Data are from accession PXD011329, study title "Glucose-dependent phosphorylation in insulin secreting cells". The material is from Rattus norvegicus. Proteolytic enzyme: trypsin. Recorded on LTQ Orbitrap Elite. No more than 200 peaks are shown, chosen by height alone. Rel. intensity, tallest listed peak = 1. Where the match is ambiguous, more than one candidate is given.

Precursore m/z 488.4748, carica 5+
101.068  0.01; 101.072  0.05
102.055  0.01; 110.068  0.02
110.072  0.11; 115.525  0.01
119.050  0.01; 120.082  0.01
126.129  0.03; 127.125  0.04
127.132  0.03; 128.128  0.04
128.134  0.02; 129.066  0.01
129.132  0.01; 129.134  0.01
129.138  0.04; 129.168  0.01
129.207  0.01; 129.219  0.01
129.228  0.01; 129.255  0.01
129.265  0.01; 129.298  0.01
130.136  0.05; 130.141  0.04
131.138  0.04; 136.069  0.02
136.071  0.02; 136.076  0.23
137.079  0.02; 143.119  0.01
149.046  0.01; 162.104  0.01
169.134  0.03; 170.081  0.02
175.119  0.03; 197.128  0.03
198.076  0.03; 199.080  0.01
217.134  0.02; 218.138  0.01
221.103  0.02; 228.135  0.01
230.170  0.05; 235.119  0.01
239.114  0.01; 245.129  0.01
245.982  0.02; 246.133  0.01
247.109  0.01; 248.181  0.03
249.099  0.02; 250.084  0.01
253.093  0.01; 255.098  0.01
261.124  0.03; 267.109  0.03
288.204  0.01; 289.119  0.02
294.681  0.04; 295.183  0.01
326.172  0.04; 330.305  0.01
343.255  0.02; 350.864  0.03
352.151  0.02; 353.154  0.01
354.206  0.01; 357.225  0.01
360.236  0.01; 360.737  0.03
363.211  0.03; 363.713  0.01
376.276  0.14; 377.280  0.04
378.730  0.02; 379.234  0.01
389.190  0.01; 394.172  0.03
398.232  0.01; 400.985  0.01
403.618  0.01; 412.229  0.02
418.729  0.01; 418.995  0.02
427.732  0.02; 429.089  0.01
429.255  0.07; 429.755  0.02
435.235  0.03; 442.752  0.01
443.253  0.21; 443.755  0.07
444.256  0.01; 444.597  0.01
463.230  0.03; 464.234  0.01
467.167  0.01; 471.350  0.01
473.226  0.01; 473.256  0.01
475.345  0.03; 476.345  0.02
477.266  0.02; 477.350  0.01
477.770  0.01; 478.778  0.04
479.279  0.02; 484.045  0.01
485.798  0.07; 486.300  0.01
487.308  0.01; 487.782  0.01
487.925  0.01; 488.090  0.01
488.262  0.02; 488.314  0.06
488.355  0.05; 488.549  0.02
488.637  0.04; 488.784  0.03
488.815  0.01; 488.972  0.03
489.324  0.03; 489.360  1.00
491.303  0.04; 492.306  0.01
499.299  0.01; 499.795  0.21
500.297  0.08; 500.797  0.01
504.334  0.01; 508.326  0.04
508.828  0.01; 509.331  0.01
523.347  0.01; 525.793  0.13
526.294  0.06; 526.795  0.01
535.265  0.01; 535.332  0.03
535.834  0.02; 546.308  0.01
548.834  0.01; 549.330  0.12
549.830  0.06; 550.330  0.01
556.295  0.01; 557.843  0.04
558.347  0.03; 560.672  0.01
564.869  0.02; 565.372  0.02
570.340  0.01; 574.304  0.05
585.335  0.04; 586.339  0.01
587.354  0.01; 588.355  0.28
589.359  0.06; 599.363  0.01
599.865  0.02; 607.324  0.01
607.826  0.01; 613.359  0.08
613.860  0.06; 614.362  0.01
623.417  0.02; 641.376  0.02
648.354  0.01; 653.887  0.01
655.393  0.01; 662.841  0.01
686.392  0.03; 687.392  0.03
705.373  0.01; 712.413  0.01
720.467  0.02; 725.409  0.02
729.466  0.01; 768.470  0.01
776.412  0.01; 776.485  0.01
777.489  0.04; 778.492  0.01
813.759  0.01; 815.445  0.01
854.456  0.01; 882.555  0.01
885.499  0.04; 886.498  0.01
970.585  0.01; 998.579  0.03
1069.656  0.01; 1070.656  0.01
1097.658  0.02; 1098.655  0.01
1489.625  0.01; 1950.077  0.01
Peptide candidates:
1) [TMT6plex]-RELQELVQYPVEHPDK[TMT6plex] (0.99)
Formula: C104[13C]8H178N26[15N]2O32
Calculated mass: 2437.3371 Da
Share of listed intensity explained: 51%
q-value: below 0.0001
Protein: Transitional endoplasmic reticulum ATPase (Vcp, P46462)
Neutral mass: 2437.338 Da
Explained peaks: imm(Q) = 101.072 | imm(E) = 102.055 | imm(H) = 110.072 | tag reporter = 126.129 | tag reporter = 127.125 | tag reporter = 127.132 | tag reporter = 128.128 | tag reporter = 128.134 | tag reporter = 129.132 | tag reporter = 129.134 | tag reporter = 129.138 | tag reporter = 130.136 | tag reporter = 130.141 | tag reporter = 131.138 | imm(Y) = 136.076 | imm(Y) 13C = 137.079 | PV-CO internal = 169.134 | PV internal = 197.128 | VQ internal = 228.135 | intact tag = 230.170 | HP internal = 235.119 | EH-CO internal = 239.114 | EH-H2O internal = 249.099 | YP internal = 261.124 | EH internal = 267.109 | y3++ = 294.681 | y3++ 13C = 295.183 | PVE internal = 326.172 | y7+++ = 350.864 | y4-H2O++ = 354.206 | y4++ = 363.211 | y4++ 13C = 363.713 | y1 = 376.276 | y1 13C = 377.280 | b4++ = 378.730 | b4++ 13C = 379.234 | y5-H2O++ = 418.729 | y5++ = 427.732 | b5++ = 443.253 | b5++ 13C = 443.755 | b5++ 13C2 = 444.256 | PVEH internal = 463.230 | PVEH internal 13C = 464.234 | y6++ = 477.266 | y6++ 13C = 477.770 | y2 = 491.303 | y2 13C = 492.306 | b6++ = 499.795 | b6++ 13C = 500.297 | b6++ 13C2 = 500.797 | y7++ = 525.793 | y7++ 13C = 526.294 | y7++ 13C2 = 526.795 | b7++ = 549.330 | b7++ 13C = 549.830 | b7++ 13C2 = 550.330 | y3-H2O = 570.340 | y3 = 588.355 | y3 13C = 589.359 | y8++ = 607.324 | y8++ 13C = 607.826 | b8++ = 613.359 | b8++ 13C = 613.860 | b8++ 13C2 = 614.362 | y9-NH3++ = 662.841 | y4 = 725.409 | y5 = 854.456 | b5 = 885.499 | b5 13C = 886.498 | a6 = 970.585 | b6 = 998.579 | a7 = 1069.656 | a7 13C = 1070.656 | b7 = 1097.658 | b7 13C = 1098.655